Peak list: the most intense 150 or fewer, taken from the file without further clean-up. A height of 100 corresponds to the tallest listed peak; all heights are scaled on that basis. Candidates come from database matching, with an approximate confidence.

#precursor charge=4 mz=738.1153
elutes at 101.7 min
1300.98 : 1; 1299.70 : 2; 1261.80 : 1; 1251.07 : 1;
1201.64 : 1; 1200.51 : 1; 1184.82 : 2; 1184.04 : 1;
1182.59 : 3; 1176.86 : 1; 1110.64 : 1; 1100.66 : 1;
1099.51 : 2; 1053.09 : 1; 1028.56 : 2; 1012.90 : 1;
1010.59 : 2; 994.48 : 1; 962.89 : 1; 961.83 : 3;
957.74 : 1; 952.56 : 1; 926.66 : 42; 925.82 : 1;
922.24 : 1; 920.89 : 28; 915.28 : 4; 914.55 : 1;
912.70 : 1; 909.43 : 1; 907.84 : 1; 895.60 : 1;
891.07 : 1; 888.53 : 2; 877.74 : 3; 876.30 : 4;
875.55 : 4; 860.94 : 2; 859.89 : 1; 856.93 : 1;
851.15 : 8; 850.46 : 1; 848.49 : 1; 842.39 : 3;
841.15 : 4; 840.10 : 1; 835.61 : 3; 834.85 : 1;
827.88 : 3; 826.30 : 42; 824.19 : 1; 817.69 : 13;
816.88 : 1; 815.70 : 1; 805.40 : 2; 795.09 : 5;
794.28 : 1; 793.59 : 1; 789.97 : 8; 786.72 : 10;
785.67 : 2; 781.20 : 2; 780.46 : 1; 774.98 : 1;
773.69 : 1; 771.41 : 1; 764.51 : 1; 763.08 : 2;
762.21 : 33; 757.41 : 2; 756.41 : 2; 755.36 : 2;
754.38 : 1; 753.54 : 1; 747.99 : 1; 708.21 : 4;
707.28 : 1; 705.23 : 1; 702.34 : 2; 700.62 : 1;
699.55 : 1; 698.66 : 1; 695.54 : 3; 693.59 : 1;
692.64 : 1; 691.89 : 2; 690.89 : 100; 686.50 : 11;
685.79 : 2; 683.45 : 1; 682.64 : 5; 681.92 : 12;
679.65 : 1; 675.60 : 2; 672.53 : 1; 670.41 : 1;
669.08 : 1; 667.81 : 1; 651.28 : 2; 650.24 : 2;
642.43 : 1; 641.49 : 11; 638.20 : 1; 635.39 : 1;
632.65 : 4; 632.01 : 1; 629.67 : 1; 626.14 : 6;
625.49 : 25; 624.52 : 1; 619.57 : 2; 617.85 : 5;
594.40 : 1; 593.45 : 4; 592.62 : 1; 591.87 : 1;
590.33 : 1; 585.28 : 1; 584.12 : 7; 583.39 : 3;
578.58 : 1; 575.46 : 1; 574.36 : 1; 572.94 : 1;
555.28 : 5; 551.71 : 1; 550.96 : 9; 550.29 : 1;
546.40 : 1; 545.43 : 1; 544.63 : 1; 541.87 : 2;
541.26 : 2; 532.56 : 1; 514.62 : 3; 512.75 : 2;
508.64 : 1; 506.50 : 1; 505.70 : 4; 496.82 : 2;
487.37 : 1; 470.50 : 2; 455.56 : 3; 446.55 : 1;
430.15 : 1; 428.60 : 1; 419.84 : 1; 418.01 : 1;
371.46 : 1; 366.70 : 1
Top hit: ATPC[Carbamidomethyl]YYGNTATVQC[Carbamidomethyl]LPEGHFVLVVPR, 0.99
Calculated monoisotopic mass: 2948.4313 Da
Mass error: +0.3 ppm
Cleavages seen: 9 of 25
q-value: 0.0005
From protein: Zona pellucida glycoprotein 1 (ZP1, A0A8V0Z7G6)
Protein positions: 679-704
Observed mass: 2948.432 Da
Ions assigned: 583.39 -> y5 | 625.49 -> y11^2 | 681.92 -> y12^2 | 762.21 -> y13^2 | 826.30 -> y14^2 | 875.55 -> y15^2 | 641.49 -> y17^3 | 786.72 -> y21^3 | 1099.51 -> b10 | 1182.59 -> b11-H2O | 920.89 -> y24-H2O^3 or y24-NH3^3 | 1100.66 -> b10 13C

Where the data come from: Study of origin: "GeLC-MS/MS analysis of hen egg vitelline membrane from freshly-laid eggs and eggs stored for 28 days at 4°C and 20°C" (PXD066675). Source organism: Gallus gallus. Conditions of this sample: strain: Lohmann Tradition laying hens; material: egg vitelline membrane; time: 28 days storage; treatment: storage at 4 °C. The peptides come from proteins digested with trypsin. Recorded on LTQ Orbitrap Velos. Fragments were measured at unit resolution, so match them within 0.5 m/z.